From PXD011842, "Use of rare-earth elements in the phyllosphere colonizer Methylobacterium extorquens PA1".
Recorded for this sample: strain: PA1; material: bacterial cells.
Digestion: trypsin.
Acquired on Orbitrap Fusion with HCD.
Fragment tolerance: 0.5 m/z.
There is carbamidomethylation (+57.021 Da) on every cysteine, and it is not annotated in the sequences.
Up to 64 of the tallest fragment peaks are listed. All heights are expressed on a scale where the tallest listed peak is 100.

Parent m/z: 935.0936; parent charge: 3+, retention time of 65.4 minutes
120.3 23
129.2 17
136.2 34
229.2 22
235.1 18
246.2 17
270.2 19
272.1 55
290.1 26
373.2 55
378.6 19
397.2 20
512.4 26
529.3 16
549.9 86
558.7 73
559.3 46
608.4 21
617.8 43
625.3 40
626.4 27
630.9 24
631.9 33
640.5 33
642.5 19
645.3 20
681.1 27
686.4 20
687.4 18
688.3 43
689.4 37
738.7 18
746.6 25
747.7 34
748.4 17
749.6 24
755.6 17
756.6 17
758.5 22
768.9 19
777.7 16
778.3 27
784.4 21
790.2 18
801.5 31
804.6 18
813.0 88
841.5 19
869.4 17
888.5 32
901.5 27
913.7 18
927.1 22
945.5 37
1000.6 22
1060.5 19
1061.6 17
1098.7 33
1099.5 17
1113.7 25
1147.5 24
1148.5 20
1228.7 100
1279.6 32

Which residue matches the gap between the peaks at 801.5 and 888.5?
Difference 87.0, in line with serine (S) (residue mass 87.0).

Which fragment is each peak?
y2 +PR 272.1
y3 +T 373.2
y5 +AD 559.3
y6 +E 688.3
y7 +I 801.5
y8 +S 888.5
y9 +G 945.5
y10 +D 1060.5
y11 +S 1147.5
b7 686.4
b10 +SGA 901.5
b12++ +NT 558.7
b13 +Y 1279.6
b13++ 640.5
b15++ +VM 755.6
b14-H2O++ 681.1
b15-H2O++ 746.6
imm. F 120.3
imm. Y 136.2
y11 isotope 1148.5

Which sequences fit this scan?
1) HAVGSYASGANTYVMFSDGSIEADTPR (prob. 0.99)

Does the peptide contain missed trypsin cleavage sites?
None present.